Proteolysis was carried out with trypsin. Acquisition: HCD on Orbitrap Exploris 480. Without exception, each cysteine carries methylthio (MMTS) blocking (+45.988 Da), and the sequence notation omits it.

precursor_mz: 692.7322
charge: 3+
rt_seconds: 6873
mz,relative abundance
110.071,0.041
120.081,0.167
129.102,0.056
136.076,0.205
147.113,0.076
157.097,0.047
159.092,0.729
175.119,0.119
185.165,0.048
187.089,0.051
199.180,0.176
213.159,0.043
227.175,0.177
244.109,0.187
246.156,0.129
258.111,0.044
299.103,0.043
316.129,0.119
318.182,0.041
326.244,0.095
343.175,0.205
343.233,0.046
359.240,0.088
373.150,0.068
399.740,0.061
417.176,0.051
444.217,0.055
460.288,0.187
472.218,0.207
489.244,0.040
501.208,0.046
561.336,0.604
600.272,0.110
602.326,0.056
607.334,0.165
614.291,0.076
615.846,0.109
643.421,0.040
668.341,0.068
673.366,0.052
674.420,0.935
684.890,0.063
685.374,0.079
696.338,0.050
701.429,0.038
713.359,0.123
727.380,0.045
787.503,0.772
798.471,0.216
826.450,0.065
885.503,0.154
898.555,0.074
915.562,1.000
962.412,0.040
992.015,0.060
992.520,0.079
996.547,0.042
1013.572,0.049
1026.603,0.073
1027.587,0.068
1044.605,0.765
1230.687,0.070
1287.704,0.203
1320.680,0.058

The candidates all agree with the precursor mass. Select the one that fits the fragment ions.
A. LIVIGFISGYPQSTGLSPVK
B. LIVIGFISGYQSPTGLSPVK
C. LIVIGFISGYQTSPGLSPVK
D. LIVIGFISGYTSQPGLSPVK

Candidate B. Matching the b and y ions to the spectrum gives 8 for A, 11 for B, 8 for C and 7 for D.

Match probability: 99%
Peak annotations: {"147.11": "y1 +K", "343.23": "y3 +PV", "701.43": "y7", "798.47": "y8 +P", "399.74": "y8^2+", "885.50": "y9 +S", "1013.57": "y10 +Q", "1320.68": "y13 +SGY", "227.18": "b2 +LI", "326.24": "b3 +V", "643.42": "b6 +IGF", "129.10": "y1-H2O", "996.55": "y10-NH3", "199.18": "a2", "120.08": "imm F", "136.08": "imm Y"}